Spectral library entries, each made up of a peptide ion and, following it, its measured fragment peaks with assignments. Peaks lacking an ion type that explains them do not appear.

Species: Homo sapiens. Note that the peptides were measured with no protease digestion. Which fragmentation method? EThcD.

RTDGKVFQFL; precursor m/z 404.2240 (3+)
120.08, Intensität 396 F immonium
275.18, Intensität 379 c2
390.21, Intensität 379 c3
447.23, Intensität 808 c4
475.27, Intensität 739 c8++
548.80, Intensität 999 c9++
575.33, Intensität 671 c5
674.40, Intensität 479 c6
821.46, Intensität 856 c7
1038.55, Intensität 451 z9
Estimated confidence: 99%

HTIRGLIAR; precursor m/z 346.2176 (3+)
110.07, Intensität 133 H immonium
175.12, Intensität 23 y1
229.13, Intensität 30 y2-NH3
230.14, Intensität 74 z2
239.11, Intensität 82 b2
340.21, Intensität 158 p-H2O+++
343.22, Intensität 30 z3
369.22, Intensität 177 c3
399.77, Intensität 38 y7++
440.28, Intensität 24 c8++
441.78, Intensität 56 y8-NH3++
450.29, Intensität 164 y8++
456.30, Intensität 54 z4
525.33, Intensität 586 c4
529.35, Intensität 67 y5
582.35, Intensität 465 c5
669.43, Intensität 478 z6
685.44, Intensität 25 y6
695.43, Intensität 238 c6
782.51, Intensität 93 z7
808.52, Intensität 387 c7
879.55, Intensität 999 c8
883.57, Intensität 80 z8
899.58, Intensität 24 y8
Estimated confidence: 99%

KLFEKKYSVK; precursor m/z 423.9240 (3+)
129.10, Intensität 319 y1-H2O
147.11, Intensität 103 y1
242.19, Intensität 54 b2
317.19, Intensität 65 z3
361.26, Intensität 77 a3
406.28, Intensität 325 c3
418.25, Intensität 432 p-NH3+++
480.26, Intensität 182 z4
496.28, Intensität 169 y4
514.79, Intensität 68 y8++
535.32, Intensität 999 c4
570.85, Intensität 399 c9++
571.34, Intensität 586 y9++
663.42, Intensität 500 c5
736.45, Intensität 945 z6
752.46, Intensität 318 y6
791.51, Intensität 355 c6
865.49, Intensität 428 z7
954.58, Intensität 986 c7
1012.56, Intensität 361 z8
1041.62, Intensität 80 c8
1125.65, Intensität 286 z9
Estimated confidence: 99%

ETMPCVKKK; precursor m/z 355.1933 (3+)
129.10, Intensität 130 y1-H2O
147.11, Intensität 77 y1
201.07, Intensität 46 int(PC)
203.10, Intensität 65 a2
213.09, Intensität 197 b2-H2O
259.19, Intensität 40 z2
275.21, Intensität 150 y2
344.13, Intensität 99 b3-H2O
351.72, Intensität 891 y6++
362.14, Intensität 94 b3
387.28, Intensität 329 z3
388.29, Intensität 404 z3+H
403.30, Intensität 52 y3
417.24, Intensität 161 y7++
467.75, Intensität 403 c8++
476.22, Intensität 129 c4
486.36, Intensität 201 z4
502.37, Intensität 347 y4
579.23, Intensität 183 c5
605.38, Intensität 175 y5
643.25, Intensität 52 b6-H2O
661.27, Intensität 52 b6
677.29, Intensität 98 c6-H
678.29, Intensität 690 c6
702.43, Intensität 282 y6
789.37, Intensität 61 b7
806.39, Intensität 999 c7
816.44, Intensität 74 y7-NH3
817.46, Intensität 506 z7
833.47, Intensität 94 y7
917.49, Intensität 147 y8-NH3
919.51, Intensität 104 z8+H
934.48, Intensität 550 c8
Estimated confidence: 99%

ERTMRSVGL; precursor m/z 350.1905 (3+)
132.10, Intensität 130 y1
189.12, Intensität 88 y2
303.18, Intensität 603 c2
381.19, Intensität 53 b6++
389.70, Intensität 419 c6++
404.23, Intensität 569 c3
430.73, Intensität 96 b7++
439.24, Intensität 267 c7++
450.23, Intensität 155 b8-H2O++
459.24, Intensität 999 b8++
467.75, Intensität 914 c8++
531.32, Intensität 78 y5
535.27, Intensität 727 c4
646.35, Intensität 135 z6
691.37, Intensität 498 c5
746.38, Intensität 72 y7-NH3
747.39, Intensität 459 z7
778.40, Intensität 145 c6
877.47, Intensität 131 c7
Estimated confidence: 98%